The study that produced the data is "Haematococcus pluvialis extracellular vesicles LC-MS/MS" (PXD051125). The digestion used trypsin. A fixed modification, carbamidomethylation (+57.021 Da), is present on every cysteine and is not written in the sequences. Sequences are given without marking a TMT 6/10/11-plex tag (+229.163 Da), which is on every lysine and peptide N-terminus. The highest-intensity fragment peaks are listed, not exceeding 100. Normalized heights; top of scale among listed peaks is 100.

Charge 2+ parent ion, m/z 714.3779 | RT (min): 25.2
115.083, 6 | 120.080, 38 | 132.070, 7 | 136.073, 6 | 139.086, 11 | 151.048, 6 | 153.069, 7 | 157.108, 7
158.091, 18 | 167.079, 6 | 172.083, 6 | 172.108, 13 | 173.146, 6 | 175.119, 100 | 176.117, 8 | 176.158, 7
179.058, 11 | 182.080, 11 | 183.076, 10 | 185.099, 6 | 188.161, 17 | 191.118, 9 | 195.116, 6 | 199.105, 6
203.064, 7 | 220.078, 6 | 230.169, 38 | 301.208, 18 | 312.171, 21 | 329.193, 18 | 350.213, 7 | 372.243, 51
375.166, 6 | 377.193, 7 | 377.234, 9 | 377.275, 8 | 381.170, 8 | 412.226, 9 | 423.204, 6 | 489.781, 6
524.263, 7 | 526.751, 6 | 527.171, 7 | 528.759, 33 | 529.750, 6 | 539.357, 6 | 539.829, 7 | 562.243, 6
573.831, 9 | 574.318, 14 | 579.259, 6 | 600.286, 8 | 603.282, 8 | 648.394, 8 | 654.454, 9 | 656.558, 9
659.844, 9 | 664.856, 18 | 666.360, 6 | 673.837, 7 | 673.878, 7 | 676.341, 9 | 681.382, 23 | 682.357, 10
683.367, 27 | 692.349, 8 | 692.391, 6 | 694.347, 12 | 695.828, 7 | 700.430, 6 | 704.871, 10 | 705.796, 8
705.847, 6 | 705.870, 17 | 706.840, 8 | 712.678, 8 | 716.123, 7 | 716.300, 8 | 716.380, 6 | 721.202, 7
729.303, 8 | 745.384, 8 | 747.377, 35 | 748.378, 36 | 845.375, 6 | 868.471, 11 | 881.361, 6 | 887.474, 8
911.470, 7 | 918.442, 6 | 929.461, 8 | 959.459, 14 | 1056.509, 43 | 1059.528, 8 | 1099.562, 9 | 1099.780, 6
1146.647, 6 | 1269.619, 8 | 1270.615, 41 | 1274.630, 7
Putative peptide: AAPPDAAFEPGR
Conf.: 0.99
PTMs: only the fixed ones
Chemical formula: C61[13C]4H99N16[15N]O19
Monoisotopic mass: 1426.7408 Da
Precursor error: +0.3 ppm
Explained intensity: 39%
Backbone bonds with an ion: 7 of 11
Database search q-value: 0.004
From protein: Menaquinone biosynthesis methyltransferase ubiE-like protein (HaLaN_12501, A0A699Z3H2)
Residues: 42-53
Neutral mass: 1426.741 Da
Stretches of unproven order: P4-D5, A7-E9, P10-G11
Marked peaks: 175.119 = y1, 329.193 = y3, 676.341 = y6, 747.377 = y7, 959.459 = y9, 1056.509 = y10, 528.759 = y10++, 301.208 = b1, 372.243 = b2, 681.382 = b5, 1099.562 = b9, 157.108 = y1-H2O, 158.091 = y1-NH3, 845.375 = y8-NH3, 705.870 = precursor-NH3++, 120.080 = F immonium, 230.169 = cleaved tag